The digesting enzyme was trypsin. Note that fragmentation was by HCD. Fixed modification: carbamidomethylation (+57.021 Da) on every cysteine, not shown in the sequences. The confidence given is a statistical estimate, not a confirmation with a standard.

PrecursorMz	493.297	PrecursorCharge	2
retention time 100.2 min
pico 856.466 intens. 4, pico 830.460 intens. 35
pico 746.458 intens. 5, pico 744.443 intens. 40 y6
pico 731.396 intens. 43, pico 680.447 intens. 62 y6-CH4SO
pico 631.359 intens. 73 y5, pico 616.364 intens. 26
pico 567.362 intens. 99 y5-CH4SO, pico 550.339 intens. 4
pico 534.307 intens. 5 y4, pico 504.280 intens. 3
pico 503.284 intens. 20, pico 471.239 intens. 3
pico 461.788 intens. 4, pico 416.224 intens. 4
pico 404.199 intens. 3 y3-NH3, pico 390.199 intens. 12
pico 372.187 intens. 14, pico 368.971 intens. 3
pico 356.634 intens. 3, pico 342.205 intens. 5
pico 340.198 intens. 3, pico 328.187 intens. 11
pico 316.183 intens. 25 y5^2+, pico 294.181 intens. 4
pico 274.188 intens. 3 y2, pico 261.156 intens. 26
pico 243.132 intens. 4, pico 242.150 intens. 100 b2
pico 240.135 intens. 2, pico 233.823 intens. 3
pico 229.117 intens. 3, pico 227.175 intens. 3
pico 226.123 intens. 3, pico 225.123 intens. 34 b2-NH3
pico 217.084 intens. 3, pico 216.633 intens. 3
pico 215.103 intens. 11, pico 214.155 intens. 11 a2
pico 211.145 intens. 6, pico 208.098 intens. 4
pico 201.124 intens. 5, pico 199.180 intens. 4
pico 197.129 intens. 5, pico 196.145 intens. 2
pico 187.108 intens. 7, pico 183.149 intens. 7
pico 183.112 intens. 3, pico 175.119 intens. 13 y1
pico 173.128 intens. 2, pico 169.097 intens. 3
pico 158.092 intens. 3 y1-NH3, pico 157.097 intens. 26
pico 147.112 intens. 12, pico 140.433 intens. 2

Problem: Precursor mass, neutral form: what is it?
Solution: 984.579 Da, calculated as (m/z − 1.00728) × 2.

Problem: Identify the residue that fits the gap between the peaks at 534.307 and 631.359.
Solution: A residue mass of 97.053, that of proline (P), matches the observed gap of 97.052.

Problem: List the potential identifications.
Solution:
#1 LQLPLM(+15.99)VR 0.99

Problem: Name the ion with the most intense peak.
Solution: mz=242.150; ion=b2; description=the first 2 residues (LQ), charge 1+